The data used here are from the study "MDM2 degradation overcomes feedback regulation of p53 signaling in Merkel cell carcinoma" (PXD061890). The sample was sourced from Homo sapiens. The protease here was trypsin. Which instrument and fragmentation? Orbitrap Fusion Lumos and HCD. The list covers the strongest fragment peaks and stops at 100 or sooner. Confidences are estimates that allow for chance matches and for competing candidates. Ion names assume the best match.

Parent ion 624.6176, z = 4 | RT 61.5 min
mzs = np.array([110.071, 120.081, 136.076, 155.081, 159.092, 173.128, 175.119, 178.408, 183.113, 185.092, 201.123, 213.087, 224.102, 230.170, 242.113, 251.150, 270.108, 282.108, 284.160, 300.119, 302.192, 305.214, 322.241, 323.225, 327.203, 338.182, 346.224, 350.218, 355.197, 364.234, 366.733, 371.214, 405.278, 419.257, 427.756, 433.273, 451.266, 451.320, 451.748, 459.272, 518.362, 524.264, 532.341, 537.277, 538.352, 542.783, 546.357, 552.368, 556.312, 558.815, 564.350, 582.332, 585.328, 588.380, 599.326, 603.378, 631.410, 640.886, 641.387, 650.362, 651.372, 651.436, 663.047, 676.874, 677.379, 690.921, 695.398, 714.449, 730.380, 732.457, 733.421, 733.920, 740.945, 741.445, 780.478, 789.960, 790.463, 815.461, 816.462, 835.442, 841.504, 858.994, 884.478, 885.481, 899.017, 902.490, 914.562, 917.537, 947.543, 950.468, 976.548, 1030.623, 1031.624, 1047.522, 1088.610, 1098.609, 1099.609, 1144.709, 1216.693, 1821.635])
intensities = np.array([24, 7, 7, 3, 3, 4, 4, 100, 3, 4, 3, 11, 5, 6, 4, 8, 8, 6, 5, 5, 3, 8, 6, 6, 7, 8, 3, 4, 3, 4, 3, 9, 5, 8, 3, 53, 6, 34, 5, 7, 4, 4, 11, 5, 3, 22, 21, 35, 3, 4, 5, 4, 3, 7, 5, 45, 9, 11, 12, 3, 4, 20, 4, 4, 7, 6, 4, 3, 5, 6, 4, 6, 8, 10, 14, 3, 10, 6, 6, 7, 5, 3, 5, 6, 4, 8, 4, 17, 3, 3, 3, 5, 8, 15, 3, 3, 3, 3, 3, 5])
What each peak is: y1 +K[+304.2071] (451.32), y2 +T (552.37), y3 +V (651.44), y4 +E (780.48), y5 +H (917.54), y5++ (459.27), y6 +I (1030.62), y8++ +HL (640.89), y10++ +TV (740.95), b1 +[+304.2071]-Q (433.27), b2 +L (546.36), b3 +G (603.38), b5 +PD (815.46), b6 +S (902.49), b10++ (676.87), b11++ +L (733.42), b12++ +I (789.96), b6-H2O (884.48), b8-H2O (1098.61), a1 (405.28), a2 (518.36), internal GP (155.08), internal SL-CO (173.13), internal SL-H2O (183.11), internal PD-CO (185.09), internal SL (201.12), internal PD (213.09), internal HL (251.15), internal GPD (270.11), internal PDS-H2O (282.11), internal PDS (300.12), internal TVH (338.18), internal VHL (350.22), internal HLI (364.23), internal LTVH (451.27), immonium H (110.07), intact tag (305.21), y8++ M+1 (641.39), b10++ M+1 (677.38), b11++ M+1 (733.92), y10++ M+1 (741.45), b6-H2O M+1 (885.48), b8-H2O M+1 (1099.61)
What it could be:
1) [+304.2071]-QLGPDSLTVHLIHEVTK[+304.2071] [99%]
Modified residues: a TMTpro tag on the N-terminus and a TMTpro tag on K17 | Formula: C100[13C]14H189N25[15N]4O32 | Matched intensity: 54% | Cleavages seen: 14 of 16 | Precursor neutral mass: 2494.441 Da | Specificity: one end was not made by the enzyme | Residues the ladder does not order: P4-D5, T8-V9